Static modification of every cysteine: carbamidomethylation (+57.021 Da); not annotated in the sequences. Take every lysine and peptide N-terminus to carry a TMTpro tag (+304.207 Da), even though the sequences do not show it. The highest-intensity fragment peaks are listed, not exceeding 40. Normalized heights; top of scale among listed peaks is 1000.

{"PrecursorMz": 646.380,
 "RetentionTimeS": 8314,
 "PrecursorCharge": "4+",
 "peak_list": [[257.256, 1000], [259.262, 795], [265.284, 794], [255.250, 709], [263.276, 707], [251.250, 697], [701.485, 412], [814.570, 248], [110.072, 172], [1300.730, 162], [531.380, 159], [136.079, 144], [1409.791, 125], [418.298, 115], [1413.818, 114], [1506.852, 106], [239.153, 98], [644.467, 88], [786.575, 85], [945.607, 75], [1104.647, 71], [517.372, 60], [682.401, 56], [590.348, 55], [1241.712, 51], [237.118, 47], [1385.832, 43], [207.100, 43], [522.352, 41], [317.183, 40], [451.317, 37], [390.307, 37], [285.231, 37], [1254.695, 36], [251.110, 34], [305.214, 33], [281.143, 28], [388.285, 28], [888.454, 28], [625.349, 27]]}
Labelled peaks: {"451.317": "y1 +K", "682.401": "y4 +GSS", "590.348": "b3 +GID", "1300.730": "b6 +YDK", "1413.818": "b7 +L", "305.214": "tag ion"}
Peptide: GIDYDKLIVQFGSSK - fairly confident
Elemental formula: C100[13C]21H195N21[15N]6O33 | Theoretical neutral mass: 2581.4937 Da | Matched intensity: 6% | From protein: Tryptophan--tRNA ligase, cytoplasmic (Wars1, A0A8C2MNR7) | Residues: 101-115

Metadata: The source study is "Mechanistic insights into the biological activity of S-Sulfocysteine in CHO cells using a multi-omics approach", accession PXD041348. The sample was obtained from Cricetulus griseus. Sample details: run type: fraction series; strain: CHO-K1 GS; material: cells; extract: tryptic peptides, high pH reversed-phase fraction; fraction: fraction 4. Proteolytic enzyme: trypsin. Spectra were acquired on timsTOF Pro.